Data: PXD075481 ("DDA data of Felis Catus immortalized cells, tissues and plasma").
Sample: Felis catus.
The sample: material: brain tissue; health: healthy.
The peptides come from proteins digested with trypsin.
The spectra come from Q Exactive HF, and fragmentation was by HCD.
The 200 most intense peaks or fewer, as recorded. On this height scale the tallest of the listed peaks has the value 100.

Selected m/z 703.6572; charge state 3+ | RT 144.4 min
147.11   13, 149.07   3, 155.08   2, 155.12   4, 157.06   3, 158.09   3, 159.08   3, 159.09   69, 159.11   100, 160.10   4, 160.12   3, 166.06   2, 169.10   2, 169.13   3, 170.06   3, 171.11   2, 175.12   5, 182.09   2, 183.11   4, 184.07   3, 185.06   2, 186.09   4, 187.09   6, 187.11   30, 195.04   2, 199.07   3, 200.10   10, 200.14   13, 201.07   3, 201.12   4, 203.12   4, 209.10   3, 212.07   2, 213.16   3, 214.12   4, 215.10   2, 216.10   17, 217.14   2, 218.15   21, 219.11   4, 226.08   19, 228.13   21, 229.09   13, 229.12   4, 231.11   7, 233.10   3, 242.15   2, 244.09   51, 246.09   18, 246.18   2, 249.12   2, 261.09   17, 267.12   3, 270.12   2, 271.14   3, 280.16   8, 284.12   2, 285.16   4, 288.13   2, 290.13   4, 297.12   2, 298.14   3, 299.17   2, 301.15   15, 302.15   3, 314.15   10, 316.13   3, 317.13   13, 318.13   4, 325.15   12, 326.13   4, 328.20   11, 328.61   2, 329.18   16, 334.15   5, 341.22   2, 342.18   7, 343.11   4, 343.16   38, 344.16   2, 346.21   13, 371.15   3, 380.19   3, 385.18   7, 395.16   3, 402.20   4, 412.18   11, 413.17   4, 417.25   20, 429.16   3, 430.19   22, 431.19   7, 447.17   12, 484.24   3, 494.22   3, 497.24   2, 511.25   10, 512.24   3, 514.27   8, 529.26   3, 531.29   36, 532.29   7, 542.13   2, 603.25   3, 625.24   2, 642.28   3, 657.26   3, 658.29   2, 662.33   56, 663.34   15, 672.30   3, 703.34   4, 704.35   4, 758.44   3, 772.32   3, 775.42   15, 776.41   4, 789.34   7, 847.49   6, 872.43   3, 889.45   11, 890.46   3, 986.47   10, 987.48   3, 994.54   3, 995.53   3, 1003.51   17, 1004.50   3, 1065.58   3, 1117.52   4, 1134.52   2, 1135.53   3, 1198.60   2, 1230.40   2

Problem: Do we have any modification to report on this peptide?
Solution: The answer is no.

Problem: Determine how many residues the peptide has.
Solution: 18 residues long.

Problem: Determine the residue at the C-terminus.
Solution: It is lysine (K).

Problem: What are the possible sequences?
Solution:
1. SVNEVMEWMNNLMNAQAK (high)

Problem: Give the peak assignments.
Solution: y1 (147.11), internal NA-CO (158.09), imm(W) (159.09), a2 (159.11), imm(W) 13C (160.10), a2 13C (160.12), b2-H2O (169.10), internal NA (186.09), b2 (187.11), internal AQ (200.10), y2-H2O (200.14), y2-NH3 (201.12), internal VM-CO (203.12), internal VN (214.12), internal NE-CO (216.10), y2 (218.15), internal NE-H2O (226.08), internal NL (228.13), internal NN (229.09), internal EV (229.12), internal VM (231.11), internal ME-CO (233.10), internal NE (244.09), internal MN (246.09), internal ME (261.09), internal AQA (271.14), b3-NH3 (284.12), internal EW-CO (288.13), internal WM-CO (290.13), b3 (301.15), b3 13C (302.15), internal NAQ (314.15), internal EW (316.13), internal MNA (317.13), internal WM (318.13), internal VNE-H2O (325.15), y3-H2O (328.20), y3-NH3 (329.18), internal VNE (343.16), internal VNE 13C (344.16), y3 (346.21), internal NAQA (385.18), b4-H2O (412.18), b4-NH3 (413.17), y4 (417.25), internal MEW-H2O (429.16), b4 (430.19), b4 13C (431.19), internal MEW (447.17), b5-H2O (511.25), y5-NH3 (514.27), b5 (529.26), y5 (531.29), y5 13C (532.29), y6 (662.33), b7-NH3 (772.32), y7 (775.42), b7 (789.34), y8-NH3 (872.43), y8 (889.45), y8 13C (890.46), y9-NH3 (986.47), y9-NH3 13C (987.48), y9 (1003.51), y10-NH3 (1117.52)

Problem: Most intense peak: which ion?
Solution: m/z 159.11 is identified as a2, representing the first 2 residues (SV), charge 1+, minus CO.

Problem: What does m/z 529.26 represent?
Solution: m/z: 529.26 | Ion: b5 | Description: the first 5 residues (SVNEV), charge 1+

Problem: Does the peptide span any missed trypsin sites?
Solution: Zero.

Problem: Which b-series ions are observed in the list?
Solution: b2, b3, b4, b5 and b7.